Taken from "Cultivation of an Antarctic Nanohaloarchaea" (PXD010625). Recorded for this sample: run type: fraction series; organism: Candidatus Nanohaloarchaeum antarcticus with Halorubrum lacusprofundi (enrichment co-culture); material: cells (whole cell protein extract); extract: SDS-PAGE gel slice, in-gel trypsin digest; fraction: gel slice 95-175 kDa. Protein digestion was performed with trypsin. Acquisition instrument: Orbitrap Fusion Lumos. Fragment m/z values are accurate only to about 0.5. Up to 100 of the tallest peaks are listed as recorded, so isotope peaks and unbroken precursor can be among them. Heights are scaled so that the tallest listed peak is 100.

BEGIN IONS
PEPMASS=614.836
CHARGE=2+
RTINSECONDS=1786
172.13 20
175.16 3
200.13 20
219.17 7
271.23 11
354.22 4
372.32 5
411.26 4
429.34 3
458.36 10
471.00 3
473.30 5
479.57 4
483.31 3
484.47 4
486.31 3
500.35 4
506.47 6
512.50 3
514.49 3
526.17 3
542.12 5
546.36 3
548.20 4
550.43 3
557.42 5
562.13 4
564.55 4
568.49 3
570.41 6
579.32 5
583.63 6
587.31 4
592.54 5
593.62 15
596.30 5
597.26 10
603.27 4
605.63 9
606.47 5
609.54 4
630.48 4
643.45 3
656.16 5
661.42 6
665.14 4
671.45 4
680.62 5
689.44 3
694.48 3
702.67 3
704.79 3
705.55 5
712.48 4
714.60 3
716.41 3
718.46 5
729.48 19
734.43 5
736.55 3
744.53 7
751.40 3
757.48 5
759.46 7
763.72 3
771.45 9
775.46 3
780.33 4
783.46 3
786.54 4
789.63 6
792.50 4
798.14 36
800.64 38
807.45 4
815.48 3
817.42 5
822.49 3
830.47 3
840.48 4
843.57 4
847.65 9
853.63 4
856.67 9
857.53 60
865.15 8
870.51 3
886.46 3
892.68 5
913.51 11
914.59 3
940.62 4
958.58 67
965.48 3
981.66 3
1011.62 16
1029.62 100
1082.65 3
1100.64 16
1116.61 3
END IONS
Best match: (+57.02)-AAATGADGVGLLR
Posterior probability: 75%
Fragment assignments: 172.13 -> a2; 175.16 -> y1; 200.13 -> b2; 271.23 -> b3; 354.22 -> b4-H2O; 372.32 -> b4; 411.26 -> b5-H2O; 458.36 -> y4; 500.35 -> b6; 557.42 -> y5; 597.26 -> b7-H2O; 712.48 -> y7-NH3; 729.48 -> y7; 771.45 -> b9; 783.46 -> y8-NH3; 800.64 -> y8; 840.48 -> y9-NH3; 857.53 -> y9; 913.51 -> a11; 940.62 -> y10-H2O; 958.58 -> y10; 1011.62 -> y11-H2O; 1029.62 -> y11; 1082.65 -> y12-H2O; 1100.64 -> y12